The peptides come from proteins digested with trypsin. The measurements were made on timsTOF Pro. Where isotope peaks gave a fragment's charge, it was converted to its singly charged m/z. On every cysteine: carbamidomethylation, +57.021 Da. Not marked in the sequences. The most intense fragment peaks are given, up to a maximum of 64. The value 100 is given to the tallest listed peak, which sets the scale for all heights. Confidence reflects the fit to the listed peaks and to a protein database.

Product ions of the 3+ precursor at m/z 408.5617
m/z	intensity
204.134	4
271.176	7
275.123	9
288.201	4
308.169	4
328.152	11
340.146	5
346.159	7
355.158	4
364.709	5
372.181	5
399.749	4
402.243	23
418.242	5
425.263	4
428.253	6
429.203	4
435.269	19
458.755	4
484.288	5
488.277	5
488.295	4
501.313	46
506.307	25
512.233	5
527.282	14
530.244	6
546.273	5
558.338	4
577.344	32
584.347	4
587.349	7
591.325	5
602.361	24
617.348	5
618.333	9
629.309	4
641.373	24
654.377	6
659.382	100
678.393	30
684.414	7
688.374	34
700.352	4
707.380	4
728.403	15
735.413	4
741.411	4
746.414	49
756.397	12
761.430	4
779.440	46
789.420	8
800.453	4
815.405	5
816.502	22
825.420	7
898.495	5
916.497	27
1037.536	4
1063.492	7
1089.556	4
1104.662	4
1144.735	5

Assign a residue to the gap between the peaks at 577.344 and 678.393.
Gap: 101.049 | Match: threonine (T) | Residue mass: 101.048

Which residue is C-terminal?
Arginine, R.

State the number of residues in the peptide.
It has 11 residues.

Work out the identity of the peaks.
288.201 -> y2 | 435.269 -> y3 | 506.307 -> y4 | 577.344 -> y5 | 678.393 -> y6 | 779.440 -> y7 | 916.497 -> y8 | 458.755 -> y8^2 | 527.282 -> y9^2 | 308.169 -> b3 | 546.273 -> b5 | 271.176 -> y2-NH3 | 418.242 -> y3-NH3 | 488.295 -> y4-H2O | 761.430 -> y7-H2O | 898.495 -> y8-H2O | 629.309 -> b6-H2O | 700.352 -> b7-H2O | 346.159 -> AHH internal

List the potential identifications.
VAHHTTAAFIR [near certain, 99%]

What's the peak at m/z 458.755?
m/z 458.755 is y8^2: the last 8 residues (HTTAAFIR), charge 2+.